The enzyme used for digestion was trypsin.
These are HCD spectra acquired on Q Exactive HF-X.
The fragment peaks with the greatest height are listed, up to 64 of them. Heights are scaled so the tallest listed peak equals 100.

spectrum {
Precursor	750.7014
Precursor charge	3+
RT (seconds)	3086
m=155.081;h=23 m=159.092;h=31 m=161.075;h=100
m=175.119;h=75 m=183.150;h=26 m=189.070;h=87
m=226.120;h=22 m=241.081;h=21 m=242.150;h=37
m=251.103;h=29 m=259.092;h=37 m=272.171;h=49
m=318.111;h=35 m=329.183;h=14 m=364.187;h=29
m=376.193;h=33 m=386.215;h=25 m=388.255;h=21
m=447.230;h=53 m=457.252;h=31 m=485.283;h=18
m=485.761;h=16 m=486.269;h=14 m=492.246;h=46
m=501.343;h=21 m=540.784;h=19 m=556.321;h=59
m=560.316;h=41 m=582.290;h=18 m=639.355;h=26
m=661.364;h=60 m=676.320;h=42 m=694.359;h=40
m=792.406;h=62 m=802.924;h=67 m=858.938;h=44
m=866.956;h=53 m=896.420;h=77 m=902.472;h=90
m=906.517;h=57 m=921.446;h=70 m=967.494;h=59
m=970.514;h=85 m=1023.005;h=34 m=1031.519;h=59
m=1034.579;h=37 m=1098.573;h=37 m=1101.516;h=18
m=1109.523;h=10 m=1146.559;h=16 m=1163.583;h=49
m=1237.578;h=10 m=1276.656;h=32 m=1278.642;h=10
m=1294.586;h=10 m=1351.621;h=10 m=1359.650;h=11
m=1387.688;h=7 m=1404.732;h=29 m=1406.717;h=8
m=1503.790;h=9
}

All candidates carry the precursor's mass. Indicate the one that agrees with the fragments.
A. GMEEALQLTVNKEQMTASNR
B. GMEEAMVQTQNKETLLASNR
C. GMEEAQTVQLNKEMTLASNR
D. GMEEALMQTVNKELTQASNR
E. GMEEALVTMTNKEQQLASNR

Which one? C, GMEEAQTVQLNKEMTLASNR. For the b and y ions, the match counts are 8 for A, 9 for B, 18 for C, 8 for D and 9 for E.

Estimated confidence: secure, 99%
Interpreted peaks: a2+ = 161.075, y16++ = 902.472, b2+ = 189.070, y1+ = 175.119, y8+ = 921.446, y14++ = 802.924, y7+ = 792.406, y6+ = 661.364, y18++ = 1031.519, y15++ = 866.956, y4+ = 447.230, y10+ = 1163.583, y5+ = 560.316, y12-NH3++ = 694.359, internal-EE = 259.092, internal-QL = 242.150, b3+ = 318.111, y18-NH3++ = 1023.005, y3+ = 376.193, y11+ = 1276.656, y12+ = 1404.732, internal-EE-H2O = 241.081, y10++ = 582.290, y10-NH3+ = 1146.559, internal-QTV = 329.183, y13+ = 1503.790, y12-NH3+ = 1387.688